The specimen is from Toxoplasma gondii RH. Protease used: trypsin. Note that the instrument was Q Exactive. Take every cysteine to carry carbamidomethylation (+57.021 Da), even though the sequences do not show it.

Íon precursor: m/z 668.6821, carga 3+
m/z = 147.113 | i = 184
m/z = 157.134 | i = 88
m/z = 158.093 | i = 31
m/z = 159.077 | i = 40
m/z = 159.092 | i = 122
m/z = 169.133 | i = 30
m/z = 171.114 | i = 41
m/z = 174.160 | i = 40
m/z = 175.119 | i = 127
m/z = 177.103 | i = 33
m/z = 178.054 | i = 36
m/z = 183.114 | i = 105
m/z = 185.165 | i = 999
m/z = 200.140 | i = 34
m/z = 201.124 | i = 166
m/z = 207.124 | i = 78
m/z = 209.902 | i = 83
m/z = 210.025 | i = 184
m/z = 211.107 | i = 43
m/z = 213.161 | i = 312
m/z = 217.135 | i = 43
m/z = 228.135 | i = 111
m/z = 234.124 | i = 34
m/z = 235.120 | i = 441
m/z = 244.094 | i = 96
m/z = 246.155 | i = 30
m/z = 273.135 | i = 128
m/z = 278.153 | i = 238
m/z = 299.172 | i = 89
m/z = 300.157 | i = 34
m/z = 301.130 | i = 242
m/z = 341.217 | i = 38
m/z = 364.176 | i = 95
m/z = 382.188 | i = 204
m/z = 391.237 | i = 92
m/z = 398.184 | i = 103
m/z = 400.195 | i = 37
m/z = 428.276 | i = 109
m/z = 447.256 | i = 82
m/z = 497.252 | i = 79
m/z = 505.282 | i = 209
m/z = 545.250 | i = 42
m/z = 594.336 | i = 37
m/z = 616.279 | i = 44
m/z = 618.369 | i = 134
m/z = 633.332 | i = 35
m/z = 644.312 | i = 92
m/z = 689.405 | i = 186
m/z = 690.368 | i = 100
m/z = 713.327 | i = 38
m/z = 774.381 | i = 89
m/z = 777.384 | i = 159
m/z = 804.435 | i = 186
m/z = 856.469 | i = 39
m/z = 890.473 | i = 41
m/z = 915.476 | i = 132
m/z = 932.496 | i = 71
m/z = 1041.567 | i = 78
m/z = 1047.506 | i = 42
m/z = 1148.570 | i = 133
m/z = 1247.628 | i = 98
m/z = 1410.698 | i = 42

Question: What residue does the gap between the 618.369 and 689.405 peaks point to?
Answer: Between the peaks lies a gap of 71.036, matching alanine (A), for which the residue mass is 71.037.

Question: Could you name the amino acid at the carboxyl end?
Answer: Lysine, symbol K.

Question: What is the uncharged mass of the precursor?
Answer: The expression (m/z − 1.00728) × 3 evaluates to 2003.024 Da.

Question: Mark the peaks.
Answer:
y1	147.113
y2	278.153
y3	391.237
y4	505.282
y5	618.369
y6	689.405
y7	804.435
y8	932.496
y9	1047.506
y10	1148.570
y11	1247.628
y12	1410.698
y13^2	774.381
b2	213.161
b5	594.336
b7	856.469
y8-NH3	915.476
a2	185.165
int(VT-H2O)	183.114
int(IN-CO)	200.140
int(VT)	201.124
int(PH-CO)	207.124
int(IN)	228.135
int(PH)	235.120
int(DQ)	244.094
int(HY-CO)	273.135
int(AIN)	299.172
int(DAI)	300.157
int(HY)	301.130
int(INL)	341.217
int(FPH)	382.188
int(PHY)	398.184
int(PHYV)	497.252
int(FPHY)	545.250
int(PHYVTD)	713.327

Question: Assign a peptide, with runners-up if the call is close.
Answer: LVFPHYVTDQDAINLMK
Probability: 0.99